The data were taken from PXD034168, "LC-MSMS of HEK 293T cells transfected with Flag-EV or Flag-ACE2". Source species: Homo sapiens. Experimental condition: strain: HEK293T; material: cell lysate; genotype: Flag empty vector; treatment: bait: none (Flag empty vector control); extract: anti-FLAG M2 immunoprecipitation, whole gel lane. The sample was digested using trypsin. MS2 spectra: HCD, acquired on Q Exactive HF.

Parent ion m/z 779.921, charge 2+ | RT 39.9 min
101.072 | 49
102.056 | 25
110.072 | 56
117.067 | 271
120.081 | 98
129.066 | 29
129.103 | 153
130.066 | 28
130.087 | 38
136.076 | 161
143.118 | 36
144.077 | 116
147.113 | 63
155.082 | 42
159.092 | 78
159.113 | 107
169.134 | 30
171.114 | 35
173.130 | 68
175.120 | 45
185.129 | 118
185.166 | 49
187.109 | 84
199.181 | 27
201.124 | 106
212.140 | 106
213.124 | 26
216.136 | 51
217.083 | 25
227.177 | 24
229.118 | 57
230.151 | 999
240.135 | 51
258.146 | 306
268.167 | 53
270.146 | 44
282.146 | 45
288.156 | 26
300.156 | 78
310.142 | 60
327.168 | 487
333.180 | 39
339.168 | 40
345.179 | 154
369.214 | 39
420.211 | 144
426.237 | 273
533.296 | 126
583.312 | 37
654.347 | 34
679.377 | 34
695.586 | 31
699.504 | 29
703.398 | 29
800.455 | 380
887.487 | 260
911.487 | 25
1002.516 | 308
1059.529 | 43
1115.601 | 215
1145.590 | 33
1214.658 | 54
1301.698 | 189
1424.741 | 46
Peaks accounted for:
mz,ion
147.113,y1 +K
333.180,y3 +GE
420.211,y4 +S
533.296,y5 +L
703.398,y7 +GI
800.455,y8 +P
887.487,y9 +S
1002.516,y10 +D
1115.601,y11 +I
1214.658,y12 +V
1301.698,y13 +S
258.146,b2 +(+57.02)-SI
345.179,b3 +S
129.103,y1-H2O
130.087,y1-NH3
240.135,b2-H2O
327.168,b3-H2O
426.237,b4-H2O
654.347,b6-H2O
117.067,a1
230.151,a2
143.118,int GI-CO
155.082,int PG
159.113,int SV-CO
171.114,int GI
173.130,int IS-CO
187.109,int SV
199.181,int IL-CO
201.124,int IS
227.177,int IL
229.118,int ID
268.167,int PGI
102.056,imm E
Peptide candidates: {"(+57.02)-SISVIDSPGILSGEK": "fair"}
Measured neutral mass: 1557.827 Da